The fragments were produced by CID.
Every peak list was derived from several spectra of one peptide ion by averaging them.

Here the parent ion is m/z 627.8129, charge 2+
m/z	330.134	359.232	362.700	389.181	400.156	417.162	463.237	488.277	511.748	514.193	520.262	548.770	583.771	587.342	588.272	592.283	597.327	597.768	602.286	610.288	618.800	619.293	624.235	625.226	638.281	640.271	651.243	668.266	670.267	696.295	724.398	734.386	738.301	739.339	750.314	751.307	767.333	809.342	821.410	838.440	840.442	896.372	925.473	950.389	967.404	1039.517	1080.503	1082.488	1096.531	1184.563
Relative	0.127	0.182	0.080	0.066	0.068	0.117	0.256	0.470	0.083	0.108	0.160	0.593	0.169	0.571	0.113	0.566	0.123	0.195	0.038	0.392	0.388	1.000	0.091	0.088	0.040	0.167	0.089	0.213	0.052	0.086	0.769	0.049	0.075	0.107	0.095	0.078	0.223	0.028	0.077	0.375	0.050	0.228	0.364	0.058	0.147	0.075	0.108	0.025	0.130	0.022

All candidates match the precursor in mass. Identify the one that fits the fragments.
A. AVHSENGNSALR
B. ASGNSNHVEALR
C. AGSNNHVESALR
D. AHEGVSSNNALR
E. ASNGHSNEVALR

B. The matched b and y ions number 7 for A, 20 for B, 11 for C, 6 for D and 12 for E.

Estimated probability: 99%
Ions assigned: 330.134 (b4); 359.232 (y3); 362.700 (y6^2); 417.162 (b5); 463.237 (y8^2); 488.277 (y4); 511.748 (y9-17^2); 514.193 (b6-17); 520.262 (y9^2); 548.770 (y10^2); 583.771 (y11-17^2); 587.342 (y5); 592.283 (y11^2); 618.800 (precursor-18^2); 619.293 (precursor-17^2); 640.271 (a7); 651.243 (b7-17); 668.266 (b7); 724.398 (y6); 739.339 (a8); 750.314 (b8-17); 751.307 (b8-17 iso1); 767.333 (b8); 821.410 (y7-17); 838.440 (y7); 896.372 (b9); 925.473 (y8); 950.389 (b10-17); 967.404 (b10); 1039.517 (y9); 1080.503 (b11); 1096.531 (y10)